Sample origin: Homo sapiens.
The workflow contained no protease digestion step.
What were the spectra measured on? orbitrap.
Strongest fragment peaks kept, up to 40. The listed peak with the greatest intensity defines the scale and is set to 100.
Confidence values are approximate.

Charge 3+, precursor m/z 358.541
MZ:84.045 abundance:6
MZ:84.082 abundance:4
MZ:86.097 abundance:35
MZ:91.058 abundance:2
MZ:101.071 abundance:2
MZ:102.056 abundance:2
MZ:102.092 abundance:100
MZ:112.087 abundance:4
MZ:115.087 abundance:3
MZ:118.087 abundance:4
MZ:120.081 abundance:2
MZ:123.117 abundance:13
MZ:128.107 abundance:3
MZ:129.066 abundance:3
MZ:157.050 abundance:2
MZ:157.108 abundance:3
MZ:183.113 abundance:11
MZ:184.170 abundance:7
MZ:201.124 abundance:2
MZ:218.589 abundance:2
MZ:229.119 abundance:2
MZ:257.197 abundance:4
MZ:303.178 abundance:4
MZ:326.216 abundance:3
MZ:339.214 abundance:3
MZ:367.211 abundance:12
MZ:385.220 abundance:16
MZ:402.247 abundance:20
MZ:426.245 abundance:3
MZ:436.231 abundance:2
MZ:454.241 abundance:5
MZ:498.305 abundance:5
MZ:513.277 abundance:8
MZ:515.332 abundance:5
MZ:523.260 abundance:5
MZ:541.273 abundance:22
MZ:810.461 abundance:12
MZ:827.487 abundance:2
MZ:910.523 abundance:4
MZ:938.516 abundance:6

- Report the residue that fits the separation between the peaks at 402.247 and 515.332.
  Observed 113.085, residue mass 113.084, matched to leucine or isoleucine (L/I).

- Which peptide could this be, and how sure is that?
  EVRSSIRQV [very high, 99%]

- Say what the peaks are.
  {"imm. E-H2O": 84.045, "imm. L/I": 86.097, "imm. Q": 101.071, "a1": 102.056, "imm. R-NH3": 112.087, "y1": 118.087, "a2": 201.124, "b2": 229.119, "b3-H2O": 367.211, "b3": 385.220, "y3": 402.247, "b4-H2O": 454.241, "y4-NH3": 498.305, "y4": 515.332, "b5-H2O": 541.273, "b7-H2O": 810.461, "y7-H2O": 827.487, "b8-H2O": 938.516}

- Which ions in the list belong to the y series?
  y1, y3 and y4.

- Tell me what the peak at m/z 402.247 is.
  The peak at m/z 402.247 is y3: the last 3 residues (RQV), charge 1+.